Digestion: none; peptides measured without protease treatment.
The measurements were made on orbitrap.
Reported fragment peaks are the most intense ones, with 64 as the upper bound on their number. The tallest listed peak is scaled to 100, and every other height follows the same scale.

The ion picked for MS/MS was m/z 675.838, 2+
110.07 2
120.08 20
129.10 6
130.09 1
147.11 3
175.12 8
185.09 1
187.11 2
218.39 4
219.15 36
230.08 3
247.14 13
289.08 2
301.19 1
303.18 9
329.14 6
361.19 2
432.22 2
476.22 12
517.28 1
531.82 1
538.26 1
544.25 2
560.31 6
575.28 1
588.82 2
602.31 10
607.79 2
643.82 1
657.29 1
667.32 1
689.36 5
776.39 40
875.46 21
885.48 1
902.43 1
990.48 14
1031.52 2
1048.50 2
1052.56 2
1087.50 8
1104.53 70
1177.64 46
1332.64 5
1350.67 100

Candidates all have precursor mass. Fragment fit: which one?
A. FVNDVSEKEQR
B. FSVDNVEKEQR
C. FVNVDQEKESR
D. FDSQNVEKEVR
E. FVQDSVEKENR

Candidate A.

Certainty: 99%
Explained peaks:
- y_1, 175.12
- y_2, 303.18
- y_3, 432.22
- y_4, 560.31
- y_5, 689.36
- y_6, 776.39
- y_7, 875.46
- y_8, 990.48
- y_9, 1104.53
- y_10^2+, 602.31
- b_2, 247.14
- b_3, 361.19
- b_4, 476.22
- b_5, 575.28
- b_9, 1048.50
- y_9-17, 1087.50
- y_9-17^2+, 544.25
- b_8-17, 902.43
- a_2, 219.15
- prec-17^2+, 667.32
- prec, 1350.67
- VS internal, 187.11
- ND internal, 230.08
- VND internal, 329.14
- imm(F), 120.08